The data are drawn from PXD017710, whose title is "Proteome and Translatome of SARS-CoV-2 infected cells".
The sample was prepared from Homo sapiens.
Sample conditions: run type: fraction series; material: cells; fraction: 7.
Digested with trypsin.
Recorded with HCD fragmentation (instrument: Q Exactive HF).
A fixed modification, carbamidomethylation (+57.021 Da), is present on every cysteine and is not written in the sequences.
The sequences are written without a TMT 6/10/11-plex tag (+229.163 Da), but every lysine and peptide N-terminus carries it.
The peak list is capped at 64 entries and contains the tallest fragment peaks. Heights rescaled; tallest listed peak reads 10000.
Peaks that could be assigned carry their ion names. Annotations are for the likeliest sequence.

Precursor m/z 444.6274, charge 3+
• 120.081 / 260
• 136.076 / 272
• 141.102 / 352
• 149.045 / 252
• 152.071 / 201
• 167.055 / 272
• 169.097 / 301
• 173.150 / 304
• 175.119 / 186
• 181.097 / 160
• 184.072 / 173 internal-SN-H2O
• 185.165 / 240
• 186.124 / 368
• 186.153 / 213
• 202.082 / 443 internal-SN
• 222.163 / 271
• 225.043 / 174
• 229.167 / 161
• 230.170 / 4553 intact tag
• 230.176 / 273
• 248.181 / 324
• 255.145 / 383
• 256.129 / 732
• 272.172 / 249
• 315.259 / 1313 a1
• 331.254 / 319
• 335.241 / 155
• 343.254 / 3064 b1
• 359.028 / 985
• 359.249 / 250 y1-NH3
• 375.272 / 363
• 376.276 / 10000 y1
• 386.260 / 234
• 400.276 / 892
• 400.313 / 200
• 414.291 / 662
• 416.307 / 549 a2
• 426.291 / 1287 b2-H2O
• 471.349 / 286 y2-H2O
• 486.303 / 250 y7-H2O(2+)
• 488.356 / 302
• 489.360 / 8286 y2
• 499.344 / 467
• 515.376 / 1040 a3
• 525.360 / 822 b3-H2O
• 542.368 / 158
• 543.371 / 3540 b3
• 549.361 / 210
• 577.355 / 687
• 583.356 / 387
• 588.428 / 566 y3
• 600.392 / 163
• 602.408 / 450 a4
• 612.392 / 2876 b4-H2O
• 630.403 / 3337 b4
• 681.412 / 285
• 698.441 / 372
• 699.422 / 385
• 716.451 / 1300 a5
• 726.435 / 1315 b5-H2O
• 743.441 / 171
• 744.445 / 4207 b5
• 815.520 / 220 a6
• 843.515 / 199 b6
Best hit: LTVSNVLK
Reliability: very high
Modified residues: only the fixed ones
Chemical formula: C55[13C]8H112N12[15N]2O16
Theoretical neutral mass: 1330.8590 Da
Matched intensity: 79%
Backbone bonds with an ion: 6 of 7
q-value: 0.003
Protein: Transferrin receptor protein 1 (TFRC, P02786)
Protein positions: 375-382